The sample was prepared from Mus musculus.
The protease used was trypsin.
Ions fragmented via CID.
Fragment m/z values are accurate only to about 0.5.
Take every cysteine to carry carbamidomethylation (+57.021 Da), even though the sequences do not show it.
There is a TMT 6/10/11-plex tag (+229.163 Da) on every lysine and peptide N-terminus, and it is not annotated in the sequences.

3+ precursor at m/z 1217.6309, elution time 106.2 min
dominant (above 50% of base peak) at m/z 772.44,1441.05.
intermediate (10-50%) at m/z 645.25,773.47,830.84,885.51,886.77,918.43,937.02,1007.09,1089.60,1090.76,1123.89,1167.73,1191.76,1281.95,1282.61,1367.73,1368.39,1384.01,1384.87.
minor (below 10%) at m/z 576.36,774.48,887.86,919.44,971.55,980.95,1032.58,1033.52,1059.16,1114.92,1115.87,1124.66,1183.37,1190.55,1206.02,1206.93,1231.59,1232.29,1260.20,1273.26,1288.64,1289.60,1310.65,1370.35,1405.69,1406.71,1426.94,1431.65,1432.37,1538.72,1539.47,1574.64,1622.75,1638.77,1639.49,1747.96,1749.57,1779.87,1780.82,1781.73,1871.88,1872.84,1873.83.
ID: TTEELDRVDQNELVSASESQTGFLPVAEK (almost certain)
PTMs: only the fixed ones | Chemical formula: C151[13C]8H258N38[15N]2O57 | Theoretical neutral mass: 3649.8729 Da | Matched intensity: 38% | Bonds covered: 13 of 28 | From protein: High affinity cationic amino acid transporter 1 (Slc7a1, Q09143) | Position in protein: 439-467
Matched peaks:
576.36: y3
772.44: y5
885.51: y6
1032.58: y7
1089.60: y8
1190.55: y9
1405.69: y11
1779.87: y15
918.43: b6
1288.64: b9
645.25: b9++
830.84: b12++
886.77: b13++
1871.88: b14
1059.16: b17++
1123.89: b18++
1281.95: b21++
1384.01: b23++
773.47: y5 isotope
919.44: b6 isotope
1033.52: y7 isotope